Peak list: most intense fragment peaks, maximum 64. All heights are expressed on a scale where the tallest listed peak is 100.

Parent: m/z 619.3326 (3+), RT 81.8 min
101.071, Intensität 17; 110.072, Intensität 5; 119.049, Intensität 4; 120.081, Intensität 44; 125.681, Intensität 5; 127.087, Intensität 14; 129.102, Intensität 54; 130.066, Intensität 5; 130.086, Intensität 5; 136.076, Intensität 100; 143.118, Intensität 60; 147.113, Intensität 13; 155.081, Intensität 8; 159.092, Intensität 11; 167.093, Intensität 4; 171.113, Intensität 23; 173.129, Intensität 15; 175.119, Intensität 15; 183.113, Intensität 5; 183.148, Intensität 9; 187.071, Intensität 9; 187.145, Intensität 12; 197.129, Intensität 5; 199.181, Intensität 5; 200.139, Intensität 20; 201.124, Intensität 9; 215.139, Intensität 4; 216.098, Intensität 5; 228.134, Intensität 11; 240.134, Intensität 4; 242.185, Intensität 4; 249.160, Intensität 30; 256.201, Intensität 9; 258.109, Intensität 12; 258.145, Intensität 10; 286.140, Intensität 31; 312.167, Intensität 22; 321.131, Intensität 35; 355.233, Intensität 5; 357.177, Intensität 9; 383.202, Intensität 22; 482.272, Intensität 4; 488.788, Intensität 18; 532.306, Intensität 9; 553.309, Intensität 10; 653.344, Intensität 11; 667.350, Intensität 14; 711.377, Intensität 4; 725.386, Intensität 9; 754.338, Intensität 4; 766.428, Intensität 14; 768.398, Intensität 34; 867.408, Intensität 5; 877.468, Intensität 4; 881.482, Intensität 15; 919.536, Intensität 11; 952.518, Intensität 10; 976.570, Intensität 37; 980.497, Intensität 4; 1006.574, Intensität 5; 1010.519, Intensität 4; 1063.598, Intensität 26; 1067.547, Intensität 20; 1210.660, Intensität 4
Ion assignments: 175.119: y1 | 653.344: y5 | 766.428: y6 | 976.570: y8 | 488.788: y8^2 | 1063.598: y9 | 532.306: y9^2 | 1210.660: y10 | 249.160: a2 | 110.072: immonium H | 120.081: immonium F | 136.076: immonium Y
Sequence: LYGPTNFSPIINH(+57.02)VAR
How sure: 35%
Measured neutral mass: 1854.976 Da

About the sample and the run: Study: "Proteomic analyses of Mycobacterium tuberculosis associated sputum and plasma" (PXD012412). Organisms in this study: Mycobacterium tuberculosis and Homo sapiens. Sample details: extract: FASP tryptic digest. Enzyme used for proteolysis: trypsin. Instrument: Q Exactive, HCD.